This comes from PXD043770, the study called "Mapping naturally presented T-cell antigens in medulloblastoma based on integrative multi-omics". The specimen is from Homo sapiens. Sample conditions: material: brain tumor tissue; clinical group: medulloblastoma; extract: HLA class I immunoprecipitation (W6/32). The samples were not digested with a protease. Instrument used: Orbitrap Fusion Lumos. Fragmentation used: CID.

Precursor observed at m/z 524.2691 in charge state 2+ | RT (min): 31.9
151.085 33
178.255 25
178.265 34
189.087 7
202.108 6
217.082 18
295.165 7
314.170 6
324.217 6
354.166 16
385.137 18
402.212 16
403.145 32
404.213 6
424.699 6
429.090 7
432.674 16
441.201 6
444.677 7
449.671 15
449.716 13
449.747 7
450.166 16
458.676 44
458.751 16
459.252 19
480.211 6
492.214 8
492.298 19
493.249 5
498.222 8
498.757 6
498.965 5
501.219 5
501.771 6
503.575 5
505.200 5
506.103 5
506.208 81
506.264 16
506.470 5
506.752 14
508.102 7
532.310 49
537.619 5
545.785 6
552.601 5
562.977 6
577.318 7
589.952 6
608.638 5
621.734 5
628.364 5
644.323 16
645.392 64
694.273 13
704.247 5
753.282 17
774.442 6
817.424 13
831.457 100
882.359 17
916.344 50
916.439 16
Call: SEGEIKSGQL
P(correct): 0.99
Also possible: none
PTMs: none; Elemental formula: C43H74N12O18; Calculated mass: 1046.5244 Da; Intensity explained: 35%; Measured neutral mass: 1046.524 Da; Residues whose order the peaks leave open: S1-E2, S7-Q9
Annotation: 831.457 -> y8, 645.392 -> y6, 532.310 -> y5, 403.145 -> b4, 217.082 -> b2, 385.137 -> b4-18, 916.439 -> b9, 644.323 -> b6, 449.716 -> b9-18^2, 498.222 -> b5-18, 189.087 -> a2, 404.213 -> y4, 774.442 -> y7, 628.364 -> y6-17